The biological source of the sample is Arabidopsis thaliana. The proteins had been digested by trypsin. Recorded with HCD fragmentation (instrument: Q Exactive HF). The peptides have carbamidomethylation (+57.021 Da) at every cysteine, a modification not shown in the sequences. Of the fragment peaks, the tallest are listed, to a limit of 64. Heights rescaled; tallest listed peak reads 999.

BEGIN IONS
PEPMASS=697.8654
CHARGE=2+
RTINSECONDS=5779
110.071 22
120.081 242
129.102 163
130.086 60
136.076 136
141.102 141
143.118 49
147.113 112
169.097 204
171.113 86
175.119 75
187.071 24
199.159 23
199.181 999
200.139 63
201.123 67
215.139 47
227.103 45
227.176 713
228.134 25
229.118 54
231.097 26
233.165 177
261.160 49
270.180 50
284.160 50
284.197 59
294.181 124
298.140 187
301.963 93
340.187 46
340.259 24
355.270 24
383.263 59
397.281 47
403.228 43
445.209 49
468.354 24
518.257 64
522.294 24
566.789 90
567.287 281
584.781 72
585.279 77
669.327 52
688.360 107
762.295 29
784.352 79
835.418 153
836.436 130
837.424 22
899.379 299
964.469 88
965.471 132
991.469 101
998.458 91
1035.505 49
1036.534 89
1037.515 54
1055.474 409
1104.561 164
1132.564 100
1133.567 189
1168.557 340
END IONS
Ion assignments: 147.113 y1+ | 294.181 y2+ | 522.294 y4+ | 669.327 y5+ | 784.352 y6+ | 899.379 y7+ | 998.458 y8+ | 1055.474 y9+ | 1168.557 y10+ | 584.781 y10++ | 227.176 b2+ | 340.259 b3+ | 397.281 b4+ | 129.102 y1-H2O+ | 130.086 y1-NH3+ | 991.469 y9-CH4SO+ | 1104.561 y10-CH4SO+ | 199.181 a2+ | 143.118 internal-LG-CO | 171.113 internal-LG | 201.123 internal-DI-CO | 229.118 internal-DI | 233.165 internal-IF-CO | 261.160 internal-IF | 270.180 internal-LGV | 284.197 internal-ILG | 383.263 internal-ILGV | 120.081 imm. F | 585.279 y10++ isotope
Candidate sequences: {"IILGVDDM(+15.99)DIFK": "weak, 50%", "LILGVDDM(+15.99)DIFK": "weak, 50%"}
I/L variants: identical fragment masses.
Precursor neutral mass: 1393.716 Da